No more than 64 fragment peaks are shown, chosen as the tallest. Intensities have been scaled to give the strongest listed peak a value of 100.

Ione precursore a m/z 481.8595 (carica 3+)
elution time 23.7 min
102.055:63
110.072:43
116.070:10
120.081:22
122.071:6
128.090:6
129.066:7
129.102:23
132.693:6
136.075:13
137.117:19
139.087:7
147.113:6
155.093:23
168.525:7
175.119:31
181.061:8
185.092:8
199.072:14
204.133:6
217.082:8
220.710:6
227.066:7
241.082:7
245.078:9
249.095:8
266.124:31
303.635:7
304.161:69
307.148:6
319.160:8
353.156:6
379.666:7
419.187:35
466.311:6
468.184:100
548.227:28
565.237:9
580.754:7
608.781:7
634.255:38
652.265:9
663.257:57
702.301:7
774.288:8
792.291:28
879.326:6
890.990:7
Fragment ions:
- 102.055: imm(E)
- 110.072: imm(H)
- 175.119: y1
- 185.092: PS internal
- 199.072: SE-H2O internal
- 217.082: SE internal
- 227.066: ED-H2O internal
- 245.078: ED internal
- 249.095: b2-NH3
- 266.124: b2
- 304.161: y2
- 353.156: b3
- 419.187: y3
- 468.184: b4
- 548.227: y4
- 565.237: b5
- 634.255: b6-H2O
- 652.265: b6
- 663.257: y5
- 774.288: y6-H2O
- 792.291: y6
- 879.326: y7
Candidate: HQSDPSEDEDER - 99%
Formula: C55H82N18O28; Share of listed intensity explained: 72%; Species: Homo sapiens

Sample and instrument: Sample species: Homo sapiens. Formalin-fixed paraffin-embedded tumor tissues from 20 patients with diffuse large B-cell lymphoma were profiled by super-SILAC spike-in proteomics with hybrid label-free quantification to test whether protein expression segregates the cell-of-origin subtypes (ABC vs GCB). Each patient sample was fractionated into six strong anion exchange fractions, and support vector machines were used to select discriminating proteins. Conditions of this sample: material: formalin-fixed paraffin-embedded tumor tissue; clinical group: diffuse large B-cell lymphoma; mixed: patient tumor and super-SILAC cell line standard; extract: tryptic peptides, strong anion exchange fractionation. Digested with trypsin. Fragmentation by HCD.